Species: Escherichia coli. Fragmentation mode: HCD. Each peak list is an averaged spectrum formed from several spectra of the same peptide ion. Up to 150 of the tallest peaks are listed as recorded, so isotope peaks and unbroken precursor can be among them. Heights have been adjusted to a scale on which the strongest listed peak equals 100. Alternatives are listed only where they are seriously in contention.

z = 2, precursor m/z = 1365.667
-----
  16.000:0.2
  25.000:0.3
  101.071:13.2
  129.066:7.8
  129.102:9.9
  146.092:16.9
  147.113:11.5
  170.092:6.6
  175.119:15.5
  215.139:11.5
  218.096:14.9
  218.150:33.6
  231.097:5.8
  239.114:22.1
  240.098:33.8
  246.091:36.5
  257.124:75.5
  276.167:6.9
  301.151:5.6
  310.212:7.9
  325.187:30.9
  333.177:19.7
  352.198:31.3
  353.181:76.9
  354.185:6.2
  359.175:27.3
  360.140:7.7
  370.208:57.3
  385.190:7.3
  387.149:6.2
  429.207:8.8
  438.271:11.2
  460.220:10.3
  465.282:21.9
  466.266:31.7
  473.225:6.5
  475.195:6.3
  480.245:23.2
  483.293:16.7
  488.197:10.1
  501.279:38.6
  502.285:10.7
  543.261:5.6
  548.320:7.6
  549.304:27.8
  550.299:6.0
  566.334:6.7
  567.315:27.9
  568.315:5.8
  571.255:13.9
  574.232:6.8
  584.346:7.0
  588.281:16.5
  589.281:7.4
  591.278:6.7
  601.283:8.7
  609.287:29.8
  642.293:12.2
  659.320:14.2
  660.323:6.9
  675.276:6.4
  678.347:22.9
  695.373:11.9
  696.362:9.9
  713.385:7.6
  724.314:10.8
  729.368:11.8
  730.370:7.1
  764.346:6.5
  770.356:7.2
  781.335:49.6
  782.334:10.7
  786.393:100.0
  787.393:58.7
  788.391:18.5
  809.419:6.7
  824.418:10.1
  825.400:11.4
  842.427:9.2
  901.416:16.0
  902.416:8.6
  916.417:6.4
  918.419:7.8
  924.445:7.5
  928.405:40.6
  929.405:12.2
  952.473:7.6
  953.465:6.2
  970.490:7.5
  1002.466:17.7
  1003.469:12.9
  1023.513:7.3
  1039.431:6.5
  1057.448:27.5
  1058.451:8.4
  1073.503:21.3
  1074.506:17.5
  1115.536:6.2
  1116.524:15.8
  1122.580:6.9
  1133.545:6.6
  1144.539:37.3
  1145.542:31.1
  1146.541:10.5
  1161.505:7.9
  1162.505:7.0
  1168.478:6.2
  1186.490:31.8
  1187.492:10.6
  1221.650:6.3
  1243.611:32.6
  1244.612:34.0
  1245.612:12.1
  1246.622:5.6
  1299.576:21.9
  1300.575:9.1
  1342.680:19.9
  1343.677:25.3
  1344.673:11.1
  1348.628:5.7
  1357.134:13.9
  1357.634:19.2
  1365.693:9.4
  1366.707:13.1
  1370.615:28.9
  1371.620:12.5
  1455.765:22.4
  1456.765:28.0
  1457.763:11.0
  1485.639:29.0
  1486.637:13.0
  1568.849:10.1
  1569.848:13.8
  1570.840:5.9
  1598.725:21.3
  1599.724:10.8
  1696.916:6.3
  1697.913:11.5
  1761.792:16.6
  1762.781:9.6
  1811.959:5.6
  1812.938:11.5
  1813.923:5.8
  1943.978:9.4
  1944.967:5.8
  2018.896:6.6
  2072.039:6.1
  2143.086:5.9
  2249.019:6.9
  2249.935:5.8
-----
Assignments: 101.071: Q immonium; 175.119: y1+; 218.096: a2+; 246.091: b2+; 276.167: y2+; 301.151: TGAA internal; 359.175: b3+; 460.220: b4+; 501.279: y4+; 502.285: y4+ isotope; 571.255: b6-NH3+; 588.281: b6+; 589.281: b6+ isotope; 642.293: b7-NH3+; 659.320: b7+; 660.323: b7+ isotope; 729.368: y6+; 730.370: y6+ isotope; 770.356: b8-H2O+; 786.393: y7+; 787.393: y7+ isotope; 788.391: y7+ 2nd isotope; 901.416: y8+; 902.416: y8+ isotope; 1002.466: y9+; 1003.469: y9+ isotope; 1073.503: y10+; 1074.506: y10+ isotope; 1144.539: y11+; 1145.542: y11+ isotope; 1146.541: y11+ 2nd isotope; 1243.611: y12+; 1244.612: y12+ isotope; 1245.612: y12+ 2nd isotope; 1246.622: y12+ 3rd isotope; 1342.680: y13+; 1343.677: y13+ isotope; 1344.673: y13+ 2nd isotope; 1455.765: y14+; 1456.765: y14+ isotope; 1457.763: y14+ 2nd isotope; 1568.849: y15+; 1569.848: y15+ isotope; 1570.840: y15+ 2nd isotope; 1696.916: y17+; 1697.913: y17+ isotope
Candidates, best first:
#1 NMITGAAQ(+0.98)MDGAILVVAATDGPMPQTR, probability 99%
Modifications: deamidation on Q8
Calculated mass: 2729.3187 Da
Share of listed intensity explained: 37%